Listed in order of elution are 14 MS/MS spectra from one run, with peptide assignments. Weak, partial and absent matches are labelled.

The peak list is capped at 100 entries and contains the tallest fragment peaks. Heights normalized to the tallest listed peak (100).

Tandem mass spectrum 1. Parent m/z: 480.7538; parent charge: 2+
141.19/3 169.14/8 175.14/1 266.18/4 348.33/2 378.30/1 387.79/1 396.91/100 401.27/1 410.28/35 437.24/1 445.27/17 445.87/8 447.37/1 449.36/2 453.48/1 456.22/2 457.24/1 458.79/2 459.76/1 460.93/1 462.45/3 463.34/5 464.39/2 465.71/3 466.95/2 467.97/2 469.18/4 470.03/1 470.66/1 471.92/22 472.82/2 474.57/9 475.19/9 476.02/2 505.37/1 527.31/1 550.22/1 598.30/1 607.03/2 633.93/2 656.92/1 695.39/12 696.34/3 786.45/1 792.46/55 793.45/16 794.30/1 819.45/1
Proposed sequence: APPPAASGHR
Conf.: 99%
Modifications: none
Calculated monoisotopic mass: 959.4937 Da
Protein match: Microtubule-associated protein 1A (Map1a, Q9QYR6)
Termini: one end was not made by the enzyme
Residues whose order the peaks leave open: P4-A6, S7-R10
Annotated peaks: a2 (141.19); b2 (169.14); b3 (266.18); y8^2 (396.91); y9^2 (445.27); y4 (456.22); precursor-H2O^2 (471.92); y7 (695.39); y7+i (696.34); y8 (792.46); y8+i (793.45)

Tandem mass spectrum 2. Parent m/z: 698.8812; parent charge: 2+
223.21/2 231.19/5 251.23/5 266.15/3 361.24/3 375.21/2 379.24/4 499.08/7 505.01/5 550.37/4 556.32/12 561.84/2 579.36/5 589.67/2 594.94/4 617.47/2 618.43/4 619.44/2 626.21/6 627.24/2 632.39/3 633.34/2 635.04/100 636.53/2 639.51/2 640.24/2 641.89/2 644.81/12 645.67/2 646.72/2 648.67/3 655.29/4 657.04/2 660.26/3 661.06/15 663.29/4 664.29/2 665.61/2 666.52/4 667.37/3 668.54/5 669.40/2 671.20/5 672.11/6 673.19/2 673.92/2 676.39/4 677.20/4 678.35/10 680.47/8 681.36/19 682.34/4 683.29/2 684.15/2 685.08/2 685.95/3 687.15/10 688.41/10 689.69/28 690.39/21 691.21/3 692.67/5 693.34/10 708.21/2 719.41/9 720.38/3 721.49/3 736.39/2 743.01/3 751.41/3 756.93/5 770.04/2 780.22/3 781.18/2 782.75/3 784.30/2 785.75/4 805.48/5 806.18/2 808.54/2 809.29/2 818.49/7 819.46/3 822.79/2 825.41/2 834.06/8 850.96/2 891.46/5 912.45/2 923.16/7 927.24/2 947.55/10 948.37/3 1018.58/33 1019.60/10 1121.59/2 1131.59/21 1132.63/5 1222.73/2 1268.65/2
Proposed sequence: KHIAEVSQEVTR
Conf.: 99%
Modifications: none
Calculated monoisotopic mass: 1395.7470 Da
Protein match: Syntaxin-binding protein 1 (Stxbp1, O08599)
Termini: one end was not made by the enzyme
Residues whose order the peaks leave open: Q8-E9
Annotated peaks: b2 (266.15); b3-H2O (361.24); y3 (375.21); b3 (379.24); b5 (579.36); y5 (632.39); y11^2 (635.04); b6 (678.35); precursor-H2O^2 (689.69); y6 (719.41); y6+i (720.38); y7 (818.49); y7+i (819.46); y8 (947.55); y8+i (948.37); y9 (1018.58); y9+i (1019.60); b10 (1121.59); y10 (1131.59); y10+i (1132.63); b11 (1222.73)

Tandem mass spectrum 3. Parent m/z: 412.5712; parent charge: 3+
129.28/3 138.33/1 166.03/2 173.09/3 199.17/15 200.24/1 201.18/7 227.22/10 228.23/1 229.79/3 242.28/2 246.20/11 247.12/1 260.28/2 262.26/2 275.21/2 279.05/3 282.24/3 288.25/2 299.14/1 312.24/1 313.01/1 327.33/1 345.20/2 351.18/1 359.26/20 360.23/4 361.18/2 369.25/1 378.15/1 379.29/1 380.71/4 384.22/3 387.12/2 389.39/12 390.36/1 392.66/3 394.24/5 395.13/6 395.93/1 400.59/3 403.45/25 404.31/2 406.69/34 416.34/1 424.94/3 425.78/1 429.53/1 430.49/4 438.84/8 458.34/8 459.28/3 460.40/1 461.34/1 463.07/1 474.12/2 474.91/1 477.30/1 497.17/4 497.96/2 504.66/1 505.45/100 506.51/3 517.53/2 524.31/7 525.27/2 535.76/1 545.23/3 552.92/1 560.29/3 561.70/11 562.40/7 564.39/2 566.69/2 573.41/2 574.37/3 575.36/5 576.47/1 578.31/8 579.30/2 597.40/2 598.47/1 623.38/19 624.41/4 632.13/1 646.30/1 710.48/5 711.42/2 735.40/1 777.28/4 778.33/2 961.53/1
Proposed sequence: no peptide assigned

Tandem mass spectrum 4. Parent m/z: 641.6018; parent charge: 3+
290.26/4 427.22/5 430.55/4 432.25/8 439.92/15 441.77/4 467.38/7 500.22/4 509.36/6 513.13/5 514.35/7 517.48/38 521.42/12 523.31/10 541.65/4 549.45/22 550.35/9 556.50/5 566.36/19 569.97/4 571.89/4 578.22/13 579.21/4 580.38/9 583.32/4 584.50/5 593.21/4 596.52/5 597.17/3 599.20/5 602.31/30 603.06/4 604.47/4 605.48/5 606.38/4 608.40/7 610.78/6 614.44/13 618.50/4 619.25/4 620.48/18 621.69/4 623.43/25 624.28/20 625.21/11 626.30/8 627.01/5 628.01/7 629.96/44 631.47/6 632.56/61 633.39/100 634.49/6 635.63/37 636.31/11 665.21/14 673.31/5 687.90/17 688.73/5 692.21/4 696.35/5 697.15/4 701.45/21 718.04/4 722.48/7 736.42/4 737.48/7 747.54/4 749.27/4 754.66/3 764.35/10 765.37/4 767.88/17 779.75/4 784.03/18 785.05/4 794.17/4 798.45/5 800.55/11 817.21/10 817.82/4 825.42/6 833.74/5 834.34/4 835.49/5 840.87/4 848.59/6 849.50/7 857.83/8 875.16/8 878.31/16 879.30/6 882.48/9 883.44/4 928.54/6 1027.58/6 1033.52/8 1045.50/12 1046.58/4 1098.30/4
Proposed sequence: AHQLVM[+15.9949]EGYNWC[+47.9847]HDR
Conf.: 90%
Modifications: oxidation on M6 and trioxidation on C12
Calculated monoisotopic mass: 1921.7836 Da
Residues whose order the peaks leave open: A1-H2, Q3-V5, D14-R15
Annotated peaks: y2 (290.26); y3 (427.22); b4-H2O (432.25); y6^2 (439.92); y7^2 (521.42); b9^2 (523.31); b5 (549.45); b5+i (550.35); y4 (578.22); y4+i (579.21); b10^2 (580.38); y9^2 (614.44); precursor-H2O^3 (635.63); y10^2 (687.90); b6 (696.35); y5 (764.35); y5+i (765.37); b13^2 (817.21); b7 (825.42); y13^2 (857.83); y6 (878.31); y6+i (879.30); b8 (882.48); b8+i (883.44); b9 (1045.50); b9+i (1046.58)

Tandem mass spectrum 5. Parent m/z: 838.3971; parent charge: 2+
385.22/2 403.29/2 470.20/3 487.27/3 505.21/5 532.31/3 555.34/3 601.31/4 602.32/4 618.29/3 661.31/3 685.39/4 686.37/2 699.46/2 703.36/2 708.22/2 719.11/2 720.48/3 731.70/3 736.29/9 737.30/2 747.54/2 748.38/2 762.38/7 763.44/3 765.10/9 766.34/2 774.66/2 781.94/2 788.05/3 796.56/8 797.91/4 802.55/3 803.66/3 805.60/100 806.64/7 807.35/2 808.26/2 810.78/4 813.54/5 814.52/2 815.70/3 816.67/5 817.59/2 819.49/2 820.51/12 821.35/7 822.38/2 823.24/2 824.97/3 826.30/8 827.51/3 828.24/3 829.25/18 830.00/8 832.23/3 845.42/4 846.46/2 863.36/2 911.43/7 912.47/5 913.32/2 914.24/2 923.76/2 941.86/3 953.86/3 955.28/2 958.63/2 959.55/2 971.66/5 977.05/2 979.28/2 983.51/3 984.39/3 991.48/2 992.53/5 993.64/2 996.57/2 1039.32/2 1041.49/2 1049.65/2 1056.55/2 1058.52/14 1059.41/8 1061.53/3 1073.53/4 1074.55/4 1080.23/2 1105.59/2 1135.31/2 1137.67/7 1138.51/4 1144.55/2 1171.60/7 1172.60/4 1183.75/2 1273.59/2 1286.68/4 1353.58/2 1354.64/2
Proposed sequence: FGGQDIFM[+15.9949]TEEQKK with an M+2 precursor
Conf.: 90%
Modifications: oxidation on M8
Calculated monoisotopic mass: 1672.7767 Da
Residues whose order the peaks leave open: F1-D5, Q12-K14
Annotated peaks: y3 (403.29); b5-H2O (487.27); b5 (505.21); y4 (532.31); b6-NH3 (601.31); b6 (618.29); y5 (661.31); b7-NH3 (748.38); y6 (762.38); y6+i (763.44); b7 (765.10); precursor-NH3^2 (829.25); y8 (1056.55)

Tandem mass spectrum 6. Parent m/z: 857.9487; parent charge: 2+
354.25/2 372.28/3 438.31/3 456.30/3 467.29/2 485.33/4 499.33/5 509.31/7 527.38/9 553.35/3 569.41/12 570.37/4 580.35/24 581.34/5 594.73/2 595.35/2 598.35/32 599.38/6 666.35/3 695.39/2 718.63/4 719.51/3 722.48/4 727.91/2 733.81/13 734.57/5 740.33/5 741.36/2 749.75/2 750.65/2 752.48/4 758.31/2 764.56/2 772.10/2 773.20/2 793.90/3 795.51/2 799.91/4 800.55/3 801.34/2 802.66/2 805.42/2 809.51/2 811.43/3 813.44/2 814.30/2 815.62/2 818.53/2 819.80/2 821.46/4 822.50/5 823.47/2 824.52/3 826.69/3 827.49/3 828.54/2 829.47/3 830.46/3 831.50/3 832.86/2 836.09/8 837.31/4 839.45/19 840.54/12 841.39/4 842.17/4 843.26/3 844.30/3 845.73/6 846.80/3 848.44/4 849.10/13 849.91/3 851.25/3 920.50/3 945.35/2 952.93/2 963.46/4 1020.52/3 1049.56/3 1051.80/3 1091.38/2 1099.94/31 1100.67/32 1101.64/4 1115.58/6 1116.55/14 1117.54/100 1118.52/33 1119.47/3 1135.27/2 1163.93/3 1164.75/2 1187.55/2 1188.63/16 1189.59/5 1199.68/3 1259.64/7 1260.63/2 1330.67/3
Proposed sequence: TAVLAAAPGPAEAGM[+15.9949]LEK with an M+2 precursor
Conf.: 50%
Also possible: TAVLAAAP[+15.9949]GPAEAGMLEK with an M+2 precursor (confidence 15%)
The peaks do not settle the modification site.
Annotated peaks (first sequence): y3-NH3 (372.28); b5-H2O (438.31); b5 (456.30); a6 (499.33); b6-H2O (509.31); b6 (527.38); b7-H2O (580.35); b7-H2O+i (581.34); b7 (598.35); b7+i (599.38); b8 (695.39); b9 (752.48); b11 (920.50); b12 (1049.56); y11 (1115.58)

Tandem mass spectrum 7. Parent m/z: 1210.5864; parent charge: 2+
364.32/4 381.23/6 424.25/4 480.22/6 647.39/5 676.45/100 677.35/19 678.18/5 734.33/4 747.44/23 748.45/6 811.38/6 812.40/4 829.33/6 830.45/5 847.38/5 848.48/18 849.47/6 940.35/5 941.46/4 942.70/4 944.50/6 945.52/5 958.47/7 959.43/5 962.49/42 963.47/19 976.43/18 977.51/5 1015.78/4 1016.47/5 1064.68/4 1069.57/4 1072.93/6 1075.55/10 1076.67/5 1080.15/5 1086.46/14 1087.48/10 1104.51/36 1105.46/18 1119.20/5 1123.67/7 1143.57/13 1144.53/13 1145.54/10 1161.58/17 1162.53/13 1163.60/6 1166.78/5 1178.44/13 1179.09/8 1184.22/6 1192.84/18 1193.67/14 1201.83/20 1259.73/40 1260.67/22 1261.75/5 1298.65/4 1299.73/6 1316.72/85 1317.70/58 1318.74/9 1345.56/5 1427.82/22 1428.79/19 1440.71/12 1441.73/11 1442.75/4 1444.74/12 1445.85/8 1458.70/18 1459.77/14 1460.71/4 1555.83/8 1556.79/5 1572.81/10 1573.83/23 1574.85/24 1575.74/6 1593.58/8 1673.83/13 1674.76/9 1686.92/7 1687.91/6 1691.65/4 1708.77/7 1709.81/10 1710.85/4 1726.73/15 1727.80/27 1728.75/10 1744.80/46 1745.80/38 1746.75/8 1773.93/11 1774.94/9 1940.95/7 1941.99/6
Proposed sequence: SSSQEQSLEQGPSLNTAPVVQPH
Conf.: 99%
Modifications: none
Calculated monoisotopic mass: 2419.1615 Da
Protein match: Brefeldin A-inhibited guanine nucleotide-exchange protein 3 (Arfgef3, Q3UGY8)
Termini: one end was not made by the enzyme
Residues whose order the peaks leave open: Q4-Q6, P12-S13, P18-V19, Q21-H23
Annotated peaks: y3 (381.23); y4 (480.22); b6 (647.39); y6 (676.45); y6+i (677.35); b7 (734.33); y7 (747.44); y7+i (748.45); b8-H2O (829.33); b8 (847.38); y8 (848.48); y8+i (849.47); y9-H2O (944.50); b9-H2O (958.47); y9 (962.49); y9+i (963.47); b9 (976.43); b9+i (977.51); y10 (1075.55); y10+i (1076.67); y20^2 (1080.15); b10-H2O (1086.46); b10 (1104.51); b10+i (1105.46); y21^2 (1123.67); b11-H2O (1143.57); b11-NH3 (1144.53); b11-NH3+i (1145.54); b11 (1161.58); b11+i (1162.53); precursor-H2O^2 (1201.83); y12 (1259.73); y12+i (1260.67); y13-H2O (1298.65); y13-NH3 (1299.73); y13 (1316.72); y13+i (1317.70); b13 (1345.56); y14-NH3 (1427.82); y14-NH3+i (1428.79); b14-H2O (1440.71); b14-H2O+i (1441.73); y14 (1444.74); y14+i (1445.85); b14 (1458.70); b14+i (1459.77); b15 (1572.81); y15 (1573.83); y15+i (1574.85); b16 (1673.83); b16+i (1674.76); y16 (1686.92); y16+i (1687.91); b17-H2O (1726.73); b17-NH3 (1727.80); b17-NH3+i (1728.75); b17 (1744.80); b17+i (1745.80); y17 (1773.93); y17+i (1774.94); b19 (1940.95); b19+i (1941.99)

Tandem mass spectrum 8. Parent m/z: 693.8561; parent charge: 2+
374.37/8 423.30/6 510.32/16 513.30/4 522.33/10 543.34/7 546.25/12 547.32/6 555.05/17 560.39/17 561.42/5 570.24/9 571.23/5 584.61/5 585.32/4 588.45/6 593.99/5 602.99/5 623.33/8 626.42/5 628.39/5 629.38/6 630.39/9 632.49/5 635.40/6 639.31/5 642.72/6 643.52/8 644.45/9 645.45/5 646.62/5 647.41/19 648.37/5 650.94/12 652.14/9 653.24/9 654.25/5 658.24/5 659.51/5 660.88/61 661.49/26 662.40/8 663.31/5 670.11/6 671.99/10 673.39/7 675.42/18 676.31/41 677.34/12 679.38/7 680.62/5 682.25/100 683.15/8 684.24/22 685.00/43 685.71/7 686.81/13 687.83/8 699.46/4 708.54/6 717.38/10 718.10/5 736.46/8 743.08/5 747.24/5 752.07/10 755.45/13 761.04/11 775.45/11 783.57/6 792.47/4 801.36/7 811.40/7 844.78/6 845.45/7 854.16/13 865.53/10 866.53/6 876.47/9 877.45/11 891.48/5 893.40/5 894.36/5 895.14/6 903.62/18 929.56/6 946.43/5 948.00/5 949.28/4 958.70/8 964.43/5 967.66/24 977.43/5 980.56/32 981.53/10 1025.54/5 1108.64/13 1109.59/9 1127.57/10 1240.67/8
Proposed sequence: M[+15.9949]EKDELLSYIK with an M+2 precursor
Conf.: 90%
Modifications: oxidation on M1
Calculated monoisotopic mass: 1383.6956 Da
Protein match: CCA tRNA nucleotidyltransferase 1, mitochondrial (Trnt1, Q8K1J6)
Residues whose order the peaks leave open: M1-E2, Y9-K11
Annotated peaks: y3 (423.30); y4 (510.32); y9^2 (555.05); y5 (623.33); y6 (736.46); y7 (865.53); y7+i (866.53); y8 (980.56); y8+i (981.53); y9 (1108.64); y9+i (1109.59)

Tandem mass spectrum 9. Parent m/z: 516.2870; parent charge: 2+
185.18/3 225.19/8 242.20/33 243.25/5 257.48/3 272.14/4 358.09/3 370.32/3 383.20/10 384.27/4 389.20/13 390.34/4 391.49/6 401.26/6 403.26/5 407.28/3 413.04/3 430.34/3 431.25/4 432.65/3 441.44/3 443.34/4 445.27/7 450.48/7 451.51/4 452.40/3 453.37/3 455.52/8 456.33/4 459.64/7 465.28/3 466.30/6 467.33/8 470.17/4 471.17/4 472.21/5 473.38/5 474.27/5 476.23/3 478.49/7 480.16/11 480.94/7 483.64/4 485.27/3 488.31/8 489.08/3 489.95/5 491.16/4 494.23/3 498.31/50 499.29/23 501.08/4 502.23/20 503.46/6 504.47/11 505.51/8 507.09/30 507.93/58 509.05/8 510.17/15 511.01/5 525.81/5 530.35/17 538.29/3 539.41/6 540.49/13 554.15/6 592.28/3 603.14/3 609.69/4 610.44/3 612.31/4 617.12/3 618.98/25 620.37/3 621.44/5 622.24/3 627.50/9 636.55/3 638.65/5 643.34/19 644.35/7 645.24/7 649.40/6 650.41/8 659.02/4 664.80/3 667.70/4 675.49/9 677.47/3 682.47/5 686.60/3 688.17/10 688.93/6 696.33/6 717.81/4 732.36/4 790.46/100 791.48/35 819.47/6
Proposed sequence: LQFLFVQH
Conf.: 95%
Modifications: none
Calculated monoisotopic mass: 1030.5600 Da
Protein match: Protein phosphatase 1 regulatory subunit 29 (Elfn2, Q68FM6)
Termini: one end was not made by the enzyme
Residues whose order the peaks leave open: L1-Q2, V6-H8
Annotated peaks: b2-NH3 (225.19); b2 (242.20); y3 (383.20); b3 (389.20); b3+i (390.34); b4-NH3 (485.27); b4 (502.23); precursor-H2O^2 (507.09); y4 (530.35); y5 (643.34); y5+i (644.35); b5 (649.40); y6 (790.46); y6+i (791.48)

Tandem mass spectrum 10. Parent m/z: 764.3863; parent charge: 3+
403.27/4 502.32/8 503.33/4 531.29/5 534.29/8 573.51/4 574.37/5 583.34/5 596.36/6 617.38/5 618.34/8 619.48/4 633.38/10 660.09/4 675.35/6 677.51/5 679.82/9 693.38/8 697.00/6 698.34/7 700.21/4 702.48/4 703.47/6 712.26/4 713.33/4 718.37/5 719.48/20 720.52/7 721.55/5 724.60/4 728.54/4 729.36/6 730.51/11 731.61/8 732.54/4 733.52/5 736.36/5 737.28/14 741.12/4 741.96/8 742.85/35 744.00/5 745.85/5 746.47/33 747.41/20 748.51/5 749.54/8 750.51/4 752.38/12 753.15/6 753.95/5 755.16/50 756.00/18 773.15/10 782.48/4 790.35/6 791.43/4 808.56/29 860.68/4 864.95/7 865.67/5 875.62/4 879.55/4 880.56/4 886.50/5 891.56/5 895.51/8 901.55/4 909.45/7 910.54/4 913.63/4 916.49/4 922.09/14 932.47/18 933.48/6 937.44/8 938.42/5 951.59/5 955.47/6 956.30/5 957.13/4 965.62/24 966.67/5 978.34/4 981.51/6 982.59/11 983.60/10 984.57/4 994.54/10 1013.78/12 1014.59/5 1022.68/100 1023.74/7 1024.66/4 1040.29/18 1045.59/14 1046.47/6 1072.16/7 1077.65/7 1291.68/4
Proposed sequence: M[+15.9949]VN[+0.9840]SNLASVEELKEIDVEVR
Conf.: 60%
Also possible: M[+15.9949]VNSNLASVEELKEIDVEVR with an M+1 precursor (confidence 20%); M[+15.9949]VNSN[+0.9840]LASVEELKEIDVEVR (confidence 10%)
Protein match: Pyruvate dehydrogenase E1 component subunit alpha, somatic form, mitochondrial (Pdha1, P35486)
Annotated peaks (first sequence): y3 (403.27); y4 (502.32); y5 (617.38); y11^2 (679.82); a7 (719.48); y6 (730.51); y13^2 (773.15); y14^2 (808.56); y16^2 (922.09); y17^2 (965.62); y18^2 (1022.68)

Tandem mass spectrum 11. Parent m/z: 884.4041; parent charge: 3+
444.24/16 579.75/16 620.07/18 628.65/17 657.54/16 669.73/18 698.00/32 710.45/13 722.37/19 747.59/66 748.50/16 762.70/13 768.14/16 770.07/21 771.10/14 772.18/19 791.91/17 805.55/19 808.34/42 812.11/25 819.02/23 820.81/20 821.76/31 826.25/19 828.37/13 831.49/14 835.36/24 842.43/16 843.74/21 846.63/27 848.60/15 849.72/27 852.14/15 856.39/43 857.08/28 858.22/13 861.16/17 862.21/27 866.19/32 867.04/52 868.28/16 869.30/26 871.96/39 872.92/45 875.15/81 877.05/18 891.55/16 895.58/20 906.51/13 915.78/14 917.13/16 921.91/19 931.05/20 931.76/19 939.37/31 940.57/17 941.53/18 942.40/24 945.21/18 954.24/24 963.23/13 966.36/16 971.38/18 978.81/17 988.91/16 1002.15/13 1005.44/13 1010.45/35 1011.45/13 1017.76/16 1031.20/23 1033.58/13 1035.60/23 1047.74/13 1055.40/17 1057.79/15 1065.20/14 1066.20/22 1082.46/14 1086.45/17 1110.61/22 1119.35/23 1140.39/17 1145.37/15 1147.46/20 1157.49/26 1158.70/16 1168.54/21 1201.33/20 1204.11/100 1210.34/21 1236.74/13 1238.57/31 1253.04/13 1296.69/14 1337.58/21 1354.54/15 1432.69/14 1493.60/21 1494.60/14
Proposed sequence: QFLISM[+15.9949]ENEQVGVFANDSDFEGR with an M+3 precursor
Conf.: 50%
Annotated peaks: y12^2 (657.54); y13-H2O^2 (698.00); y6 (710.45); y7-NH3 (808.34); y15^2 (835.36); y8 (939.37); y8+i (940.57); y9 (1010.45); y9+i (1011.45); y10 (1157.49)

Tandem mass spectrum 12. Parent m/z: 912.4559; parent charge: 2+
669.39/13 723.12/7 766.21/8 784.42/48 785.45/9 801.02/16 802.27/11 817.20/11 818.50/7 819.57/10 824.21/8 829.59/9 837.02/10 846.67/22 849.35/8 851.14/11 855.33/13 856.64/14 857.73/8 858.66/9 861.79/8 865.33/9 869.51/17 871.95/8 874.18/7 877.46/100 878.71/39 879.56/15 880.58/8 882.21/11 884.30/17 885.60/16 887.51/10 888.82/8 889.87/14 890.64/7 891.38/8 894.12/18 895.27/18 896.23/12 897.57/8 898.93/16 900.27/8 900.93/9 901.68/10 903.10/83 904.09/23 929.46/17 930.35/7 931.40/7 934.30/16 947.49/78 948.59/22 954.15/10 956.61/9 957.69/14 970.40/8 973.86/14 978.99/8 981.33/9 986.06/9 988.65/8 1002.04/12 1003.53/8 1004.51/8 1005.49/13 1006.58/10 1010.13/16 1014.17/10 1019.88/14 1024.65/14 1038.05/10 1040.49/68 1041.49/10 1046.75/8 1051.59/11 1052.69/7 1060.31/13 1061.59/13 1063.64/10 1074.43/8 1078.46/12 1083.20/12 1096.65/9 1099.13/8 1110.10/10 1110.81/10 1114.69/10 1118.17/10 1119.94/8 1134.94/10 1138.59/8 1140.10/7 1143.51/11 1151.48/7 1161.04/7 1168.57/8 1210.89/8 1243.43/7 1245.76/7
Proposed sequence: no confident match

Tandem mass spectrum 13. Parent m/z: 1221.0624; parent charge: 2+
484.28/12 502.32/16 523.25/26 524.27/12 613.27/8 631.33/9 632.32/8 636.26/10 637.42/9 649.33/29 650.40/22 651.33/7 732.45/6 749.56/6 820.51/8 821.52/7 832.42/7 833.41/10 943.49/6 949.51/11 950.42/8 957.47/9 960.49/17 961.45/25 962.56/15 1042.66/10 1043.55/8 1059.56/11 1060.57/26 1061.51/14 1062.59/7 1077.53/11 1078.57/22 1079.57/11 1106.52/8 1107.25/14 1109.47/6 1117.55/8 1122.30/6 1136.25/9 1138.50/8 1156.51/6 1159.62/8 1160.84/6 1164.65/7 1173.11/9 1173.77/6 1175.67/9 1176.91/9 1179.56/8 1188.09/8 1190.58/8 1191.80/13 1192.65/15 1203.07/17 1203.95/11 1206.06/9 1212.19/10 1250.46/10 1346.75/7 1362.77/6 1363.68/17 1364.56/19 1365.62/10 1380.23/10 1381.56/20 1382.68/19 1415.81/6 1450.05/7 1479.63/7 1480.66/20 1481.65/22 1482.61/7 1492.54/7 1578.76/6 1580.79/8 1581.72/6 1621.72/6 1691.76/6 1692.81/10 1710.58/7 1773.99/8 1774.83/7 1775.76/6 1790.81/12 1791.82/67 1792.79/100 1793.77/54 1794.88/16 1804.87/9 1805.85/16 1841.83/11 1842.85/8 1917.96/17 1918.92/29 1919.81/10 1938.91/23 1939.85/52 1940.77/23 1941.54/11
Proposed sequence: DVSSLFPDVVNC[+57.0215]M[+15.9949]QTDN[+0.9840]LELK
Conf.: 65%
Annotated peaks: b5-H2O or y4-H2O (484.28); y4 or b5 (502.32); b6-H2O (631.33); b6 (649.33); y6 (732.45); y7 (833.41); b9 (960.49); y8 (961.45); y8+i (962.56); b10 (1059.56); b11-NH3 (1156.51); b11 (1173.77); precursor-H2O^2 (1212.19); y11-H2O (1364.56); b13 (1480.66); y12 (1481.65); y12+i (1482.61); b15-H2O (1691.76); b15-NH3 (1692.81); y15 (1792.79); y15+i (1793.77); y16 (1939.85); y16+i (1940.77)

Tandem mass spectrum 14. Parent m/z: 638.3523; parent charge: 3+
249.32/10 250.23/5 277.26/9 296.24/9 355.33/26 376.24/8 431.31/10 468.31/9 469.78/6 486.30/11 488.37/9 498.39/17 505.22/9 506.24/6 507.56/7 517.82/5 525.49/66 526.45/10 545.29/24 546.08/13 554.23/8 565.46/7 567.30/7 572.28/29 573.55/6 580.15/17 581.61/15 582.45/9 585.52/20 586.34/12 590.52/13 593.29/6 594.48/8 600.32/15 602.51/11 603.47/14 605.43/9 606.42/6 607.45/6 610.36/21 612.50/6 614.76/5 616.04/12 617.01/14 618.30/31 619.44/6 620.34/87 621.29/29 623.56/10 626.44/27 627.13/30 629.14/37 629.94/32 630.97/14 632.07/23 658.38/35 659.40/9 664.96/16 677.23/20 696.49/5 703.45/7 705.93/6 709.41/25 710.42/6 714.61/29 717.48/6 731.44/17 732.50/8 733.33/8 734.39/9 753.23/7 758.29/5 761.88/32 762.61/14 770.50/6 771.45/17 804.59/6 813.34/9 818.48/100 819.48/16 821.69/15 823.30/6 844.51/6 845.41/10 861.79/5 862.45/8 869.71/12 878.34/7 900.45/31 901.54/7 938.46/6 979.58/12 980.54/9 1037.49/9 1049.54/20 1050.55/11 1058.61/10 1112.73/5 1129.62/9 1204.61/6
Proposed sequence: SALTLVM[+15.9949]GALDNPNPILR with an M+2 precursor
Conf.: 99%
Modifications: oxidation on M7
Calculated monoisotopic mass: 1910.0295 Da
Protein match: HEAT repeat-containing protein 5B (Heatr5b, Q8C547)
Residues whose order the peaks leave open: S1-L5, G8-L10, D11-N12, P15-R18
Annotated peaks: b4-H2O or y6^2 (355.33); b5-H2O (468.31); y8^2 (469.78); b5 (486.30); y4 (498.39); b6-H2O (567.30); b6 (585.52); y11^2 (590.52); y5-H2O (594.48); y5 (612.50); y6 (709.41); y6+i (710.42); b8-H2O (771.45); y8 (938.46)

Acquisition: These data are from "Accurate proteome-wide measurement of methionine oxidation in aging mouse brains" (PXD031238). The sample derives from Mus musculus. Conditions of this sample: strain: C57BL/6; material: brain cortex. Digestion of the proteins employed trypsin. Mass spectrometer Orbitrap Fusion Lumos, fragmentation CID. Fragments were measured at unit resolution, so match them within 0.5 m/z.